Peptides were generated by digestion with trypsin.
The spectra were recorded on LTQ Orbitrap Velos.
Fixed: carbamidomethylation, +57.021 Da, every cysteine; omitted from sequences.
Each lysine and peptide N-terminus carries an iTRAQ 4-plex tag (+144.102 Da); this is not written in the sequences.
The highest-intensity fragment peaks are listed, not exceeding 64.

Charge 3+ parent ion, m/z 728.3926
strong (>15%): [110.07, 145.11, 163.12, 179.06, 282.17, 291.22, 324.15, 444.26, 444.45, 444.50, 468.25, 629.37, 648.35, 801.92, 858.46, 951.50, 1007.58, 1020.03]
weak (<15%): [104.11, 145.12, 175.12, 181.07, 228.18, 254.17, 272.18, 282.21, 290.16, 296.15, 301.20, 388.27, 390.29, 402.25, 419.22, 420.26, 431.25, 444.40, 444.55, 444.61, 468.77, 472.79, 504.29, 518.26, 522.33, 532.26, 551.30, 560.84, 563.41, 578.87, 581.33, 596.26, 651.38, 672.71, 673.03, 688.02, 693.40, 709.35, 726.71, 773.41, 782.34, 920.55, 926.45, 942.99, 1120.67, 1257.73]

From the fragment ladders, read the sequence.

The uncharged mass of the precursor at m/z 728.3926 (3+) is 2182.156 Da.

Reading the y ions from the C-terminus, with water plus a proton (19.018) as the start:
y1 291.22: +272.20 = K(+144.10)
y2 420.26: +129.04 = E
y3 551.30: +131.04 = M
y4 648.35: +97.05 = P
y5 920.55: +272.20 = K(+144.10)
y6 1007.58: +87.03 = S
y7 1120.67: +113.09 = L/I
y8 1257.73: +137.06 = H
How far from the last y ion to MH+? 925.43 = residues not identified by this step

The b series is read from the N-terminus and starts from a proton (1.007):
b1 282.17: +281.16 = H with the terminal +144.10
b2 468.25: +186.08 = W
b3 581.33: +113.08 = L/I
b? 926.45: +345.12 = residues not identified by this step

Putting the steps together: HWL{345.12}HLSKPMEK. This is not a full sequence. L is written for L/I.

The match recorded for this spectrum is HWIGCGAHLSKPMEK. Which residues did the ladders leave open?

Gap 345.12 -> GC[Carbamidomethyl]GA (345.111)
Peptide mass: 2182.151 Da (calculated).

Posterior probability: 99%
Peak identities:
ion	m/z
H immonium	110.07
a1	254.17
b1	282.17
y1	291.22
y2-H2O	402.25
y2	420.26
b2	468.25
y6 2+	504.29
b8 2+	532.26
y3	551.30
y7 2+	560.84
b3	581.33
y8 2+	629.37
y4	648.35
y10 2+	693.40
y11 2+	773.41
y12 2+	801.92
y13 2+	858.46
y5	920.55
b7	926.45
y14-NH3 2+	942.99
y14 2+	951.50
y6	1007.58
y7	1120.67
y8	1257.73